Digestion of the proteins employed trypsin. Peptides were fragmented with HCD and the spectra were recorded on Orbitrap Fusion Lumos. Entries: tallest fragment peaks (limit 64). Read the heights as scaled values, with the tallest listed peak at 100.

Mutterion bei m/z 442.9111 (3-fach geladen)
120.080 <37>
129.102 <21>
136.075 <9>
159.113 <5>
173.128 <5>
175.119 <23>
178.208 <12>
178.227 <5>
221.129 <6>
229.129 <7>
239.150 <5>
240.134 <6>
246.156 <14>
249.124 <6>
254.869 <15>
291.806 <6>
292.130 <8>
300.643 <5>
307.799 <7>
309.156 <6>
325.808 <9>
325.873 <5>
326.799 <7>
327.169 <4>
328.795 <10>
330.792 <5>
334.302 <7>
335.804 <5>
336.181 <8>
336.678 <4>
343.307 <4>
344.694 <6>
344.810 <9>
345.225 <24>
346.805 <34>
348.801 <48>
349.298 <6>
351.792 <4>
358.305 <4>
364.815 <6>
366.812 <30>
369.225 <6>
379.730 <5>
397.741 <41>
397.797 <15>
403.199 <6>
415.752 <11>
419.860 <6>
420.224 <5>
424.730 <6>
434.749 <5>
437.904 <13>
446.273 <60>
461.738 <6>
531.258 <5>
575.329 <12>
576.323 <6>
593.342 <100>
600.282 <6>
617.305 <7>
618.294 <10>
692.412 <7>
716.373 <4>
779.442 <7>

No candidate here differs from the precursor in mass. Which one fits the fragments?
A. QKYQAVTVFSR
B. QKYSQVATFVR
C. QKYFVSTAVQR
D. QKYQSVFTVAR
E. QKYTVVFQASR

D, which is QKYQSVFTVAR. b and y ions matched: 3 for A, 4 for B, 2 for C, 8 for D and 2 for E.

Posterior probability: 99%
Fragment ions: y1 (175.119), y2 (246.156), y3 (345.225), y4 (446.273), y5 (593.342), y6 (692.412), y7 (779.442), b3 (420.224), y2-NH3 (229.129), y5-H2O (575.329), b2-H2O (239.150), b2-NH3 (240.134), b2-H2O(2+) (120.080), b3-NH3 (403.199), b4-NH3 (531.258), b5-H2O (617.305), b5-NH3 (618.294), b5-H2O(2+) (309.156), b6-H2O (716.373), internal FT-CO (221.129), internal FT (249.124), internal YQ (292.130), imm Y (136.075)